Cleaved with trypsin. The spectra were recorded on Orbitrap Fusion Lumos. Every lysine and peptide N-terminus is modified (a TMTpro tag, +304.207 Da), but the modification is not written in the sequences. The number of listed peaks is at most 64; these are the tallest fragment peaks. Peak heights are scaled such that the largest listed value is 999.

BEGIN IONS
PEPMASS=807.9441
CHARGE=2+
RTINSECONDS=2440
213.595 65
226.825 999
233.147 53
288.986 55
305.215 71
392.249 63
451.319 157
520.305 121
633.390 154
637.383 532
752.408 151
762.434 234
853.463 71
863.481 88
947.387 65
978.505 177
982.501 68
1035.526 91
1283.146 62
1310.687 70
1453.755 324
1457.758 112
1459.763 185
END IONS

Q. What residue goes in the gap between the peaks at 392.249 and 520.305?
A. The step is 128.056; glutamine (Q) has residue mass 128.059 and matches it.

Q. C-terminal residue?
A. Lysine, written K.

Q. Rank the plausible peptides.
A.
1) SQIETN[+0.9840]GEK 0.99

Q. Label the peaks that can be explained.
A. 305.215 [cleaved tag] | 392.249 [b1] | 451.319 [y1] | 520.305 [b2] | 633.390 [b3] | 637.383 [y3] | 752.408 [y4] | 762.434 [b4] | 853.463 [y5] | 863.481 [b5] | 978.505 [b6] | 982.501 [y6] | 1035.526 [b7]